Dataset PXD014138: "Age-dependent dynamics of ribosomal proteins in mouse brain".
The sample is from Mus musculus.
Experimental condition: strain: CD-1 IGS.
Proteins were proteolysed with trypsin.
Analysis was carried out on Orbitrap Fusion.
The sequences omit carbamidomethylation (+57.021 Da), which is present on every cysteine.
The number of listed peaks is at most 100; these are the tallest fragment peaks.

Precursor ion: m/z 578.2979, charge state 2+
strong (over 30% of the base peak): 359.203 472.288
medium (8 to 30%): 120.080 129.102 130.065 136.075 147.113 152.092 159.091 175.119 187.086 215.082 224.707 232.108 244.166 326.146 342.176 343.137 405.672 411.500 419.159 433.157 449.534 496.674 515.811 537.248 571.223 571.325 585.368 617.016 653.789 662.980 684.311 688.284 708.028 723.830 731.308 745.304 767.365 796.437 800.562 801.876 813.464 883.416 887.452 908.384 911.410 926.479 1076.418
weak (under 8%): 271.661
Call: (fo)-WQNNLLPSR
P(correct): 0.90
Other possibilities: none close
Mods: formylation on the N-terminus
Molecular formula: C51H78N16O15
Bond coverage: 6 of 8
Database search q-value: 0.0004
Taxon: Mus musculus
Annotated peaks: imm(W) at 159.091, y1 at 175.119, a1 at 187.086, b1 at 215.082, y3-17 at 342.176, b2 at 343.137, y3 at 359.203, y4 at 472.288, b4 at 571.223, y5 at 585.368, b5 at 684.311, y7-17 at 796.437, y7 at 813.464